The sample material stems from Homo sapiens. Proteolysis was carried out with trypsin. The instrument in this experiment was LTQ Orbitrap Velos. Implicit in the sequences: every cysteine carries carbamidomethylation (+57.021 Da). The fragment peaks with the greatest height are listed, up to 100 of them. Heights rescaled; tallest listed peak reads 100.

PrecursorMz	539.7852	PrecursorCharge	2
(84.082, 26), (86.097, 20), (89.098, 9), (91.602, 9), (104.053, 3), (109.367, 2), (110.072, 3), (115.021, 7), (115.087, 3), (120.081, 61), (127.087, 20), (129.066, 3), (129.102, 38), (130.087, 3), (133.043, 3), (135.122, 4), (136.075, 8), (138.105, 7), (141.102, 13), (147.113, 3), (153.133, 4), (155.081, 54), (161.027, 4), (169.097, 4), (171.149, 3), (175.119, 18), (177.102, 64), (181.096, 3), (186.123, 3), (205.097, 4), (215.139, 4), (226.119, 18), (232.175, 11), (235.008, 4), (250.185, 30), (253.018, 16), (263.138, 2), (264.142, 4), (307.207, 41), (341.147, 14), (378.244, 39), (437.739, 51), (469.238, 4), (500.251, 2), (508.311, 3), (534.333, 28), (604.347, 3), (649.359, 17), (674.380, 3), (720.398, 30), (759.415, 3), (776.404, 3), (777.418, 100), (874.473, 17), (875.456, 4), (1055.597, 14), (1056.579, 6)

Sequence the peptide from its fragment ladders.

Precursor record: m/z 539.7852 | charge 2+ | neutral mass 1077.556 Da.

y ions read from the C-terminal end; the starting point is water plus a proton (19.018):
y1 153.133: +134.115 = K(+6.02)
y2 250.185: +97.052 = P
y3 307.207: +57.022 = G
y4 378.244: +71.037 = A
y ion 534.333: +156.089 = possibly R, or G + V (order not shown)
y ion 649.359: +115.026 = D
y ion 720.398: +71.039 = A
y ion 777.418: +57.020 = G
y ion 874.473: +97.055 = P
Spacing between the final y ion and MH+: 204.09 = possibly F + G (order not shown)

Reading, N- to C-terminus: [204.09]PGAD[156.089]AGPK[Label:13C(6)] (unresolved stretches are given as masses).

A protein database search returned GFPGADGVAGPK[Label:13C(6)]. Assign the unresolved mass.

GF weighs 204.090, for the gap of 204.09.
GV weighs 156.090, for the gap of 156.089.
Whole peptide: calculated 1077.555 Da, measured 1077.556.

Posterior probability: 0.99
Matched peaks: imm. F (120.08); internal-PG-28 (127.09); internal-GA (129.07); y1-18 (135.12); y1 (153.13); internal-PG (155.08); a2 (177.10); b2 (205.10); internal-PGA (226.12); y2-18 (232.18); y2 (250.19); y3 (307.21); internal-PGAD (341.15); y4 (378.24); y10^2 (437.74); y6 (534.33); y7 (649.36); y8 (720.40); y9-18 (759.42); y9 (777.42); y10 (874.47)